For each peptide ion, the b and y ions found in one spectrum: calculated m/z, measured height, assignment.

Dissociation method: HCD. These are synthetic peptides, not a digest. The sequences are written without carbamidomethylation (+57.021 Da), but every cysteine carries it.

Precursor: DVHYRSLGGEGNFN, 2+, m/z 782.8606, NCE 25
133.061 7 y1
280.129 22 y2
352.162 27 b3
394.172 2 y3
451.194 7 y4
515.225 7 b4
557.767 9 b10(2+)
580.236 2 y5
586.278 9 b11(2+)
637.258 7 y6
643.300 100 b12(2+)
671.326 9 b5
675.813 49 y12(2+)
694.279 16 y7
716.834 82 b13(2+)
725.347 13 y13(2+)
758.358 4 b6
807.363 2 y8
871.442 22 b7
894.395 4 y9
928.464 11 b8
985.485 7 b9
1050.496 9 y10
1114.528 16 b10
1171.549 7 b11
1213.560 13 y11
1285.592 18 b12
1350.619 2 y12

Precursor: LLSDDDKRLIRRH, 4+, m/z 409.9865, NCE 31
156.077 4 y1
227.175 5 b2
326.886 21 y7(3+)
365.228 9 y8(3+)
403.571 15 y9(3+)
441.913 4 y10(3+)
470.924 100 y11(3+)
489.825 5 y7(2+)
508.618 42 y12(3+)
547.339 2 y8(2+)
585.330 2 b10(2+)
604.852 1 y9(2+)
662.366 2 y10(2+)
705.882 4 y11(2+)

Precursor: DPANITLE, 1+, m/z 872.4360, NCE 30
148.060 1 y1
213.087 9 b2
261.145 5 y2
284.124 25 b3
362.192 4 y3
398.167 100 b4
511.251 47 b5
612.299 20 b6
725.383 6 b7

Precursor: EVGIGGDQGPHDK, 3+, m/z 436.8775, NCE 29
147.113 8 y1
229.118 6 b2
262.140 18 y2
286.140 3 b3
341.169 8 y6(2+)
398.683 11 y7(2+)
399.199 10 y3
427.194 18 y8(2+)
455.704 100 y9(2+)
496.251 15 y4
512.246 6 y10(2+)
540.757 13 y11(2+)
553.273 37 y5
681.331 9 y6
796.358 6 y7
853.380 5 y8
910.401 41 y9

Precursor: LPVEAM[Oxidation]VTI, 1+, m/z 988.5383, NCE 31
211.144 24 b2
233.150 9 y2
310.213 22 b3
332.218 5 y3
439.255 49 b4
479.253 10 y4
510.292 64 b5
657.328 100 b6
756.396 60 b7
857.444 19 b8
875.454 16 y8

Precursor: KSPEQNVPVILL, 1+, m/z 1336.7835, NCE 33
358.270 1 y3
442.230 2 b4
554.391 18 y5
570.288 8 b5
653.460 2 y6
684.331 15 b6
783.400 100 b7
880.452 6 b8
979.521 21 b9
1092.605 22 b10
1121.656 3 y10
1205.689 12 b11

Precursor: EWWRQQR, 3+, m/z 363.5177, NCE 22
175.119 3 y1
294.172 80 y4(2+)
303.178 4 y2
387.212 100 y5(2+)
431.236 7 y3
480.252 9 y6(2+)

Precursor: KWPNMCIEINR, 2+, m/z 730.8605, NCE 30
175.119 3 y1
289.162 2 y2
315.182 14 b2
402.246 4 y3
531.289 6 y4
573.773 31 y9(2+)
644.373 3 y5
666.813 14 y10(2+)
804.403 9 y6
935.444 10 y7
1049.487 8 y8
1059.475 1 b8
1146.539 100 y9
1332.619 5 y10

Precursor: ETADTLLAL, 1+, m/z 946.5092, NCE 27
203.139 4 y2
231.098 5 b2
302.135 6 b3
316.223 5 y3
417.162 27 b4
429.307 2 y4
518.209 36 b5
530.355 2 y5
631.293 100 b6
744.377 57 b7
815.415 33 b8

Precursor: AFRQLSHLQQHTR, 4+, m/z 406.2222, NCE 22
391.717 67 y6(2+)
460.246 100 y7(2+)
468.592 33 y11(3+)
503.762 67 y8(2+)
517.615 67 y12(3+)

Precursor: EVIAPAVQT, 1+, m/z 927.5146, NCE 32
229.118 1 b2
248.124 20 y2
347.193 11 y3
413.239 12 b4
418.230 2 y4
510.292 3 b5
515.282 100 y5
581.329 6 b6
680.398 5 b7